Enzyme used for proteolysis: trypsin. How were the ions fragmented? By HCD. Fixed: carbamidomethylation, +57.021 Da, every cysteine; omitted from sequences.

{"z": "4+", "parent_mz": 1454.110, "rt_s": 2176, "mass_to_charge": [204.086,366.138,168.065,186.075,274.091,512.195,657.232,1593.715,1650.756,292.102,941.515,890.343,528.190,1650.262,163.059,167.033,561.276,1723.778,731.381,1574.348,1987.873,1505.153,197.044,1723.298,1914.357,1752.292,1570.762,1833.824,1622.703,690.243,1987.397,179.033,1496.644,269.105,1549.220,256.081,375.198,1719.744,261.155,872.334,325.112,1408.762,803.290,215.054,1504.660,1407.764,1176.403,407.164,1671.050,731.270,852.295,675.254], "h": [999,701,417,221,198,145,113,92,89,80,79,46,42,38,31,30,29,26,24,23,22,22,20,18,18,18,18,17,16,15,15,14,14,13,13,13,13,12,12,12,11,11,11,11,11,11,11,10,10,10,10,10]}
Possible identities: {"MHYDQSQPPYYN(HexNAc5Hex6Fuc1NeuAc2)VTAM(ox)NVPIAVWNGGK picked at isotope +1": "fairly high"}
Molecular formula: C243H371N43O116S2
Intensity explained: 85%
Backbone bonds with an ion: 8 of 26
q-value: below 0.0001
Marked peaks: 168.065 is ox HexNAc-2H2O | 186.075 is ox HexNAc-H2O | 204.086 is ox HexNAc | 261.155 is y3 | 269.105 is b2 | 274.091 is ox NeuAc-H2O | 292.102 is ox NeuAc | 366.138 is ox HexHexNAc | 375.198 is y4 | 512.195 is ox HexHexNAcFuc | 528.190 is ox Hex2HexNAc | 561.276 is y5 | 657.232 is ox HexHexNAcNeuAc | 675.254 is b5 | 731.381 is y7 | 872.334 is b7-18 | 890.343 is b7 | 941.515 is y9 | 1650.262 is Y1^2 | 1650.756 is Y1^2 M+1 | 1723.298 is Y1+Fuc^2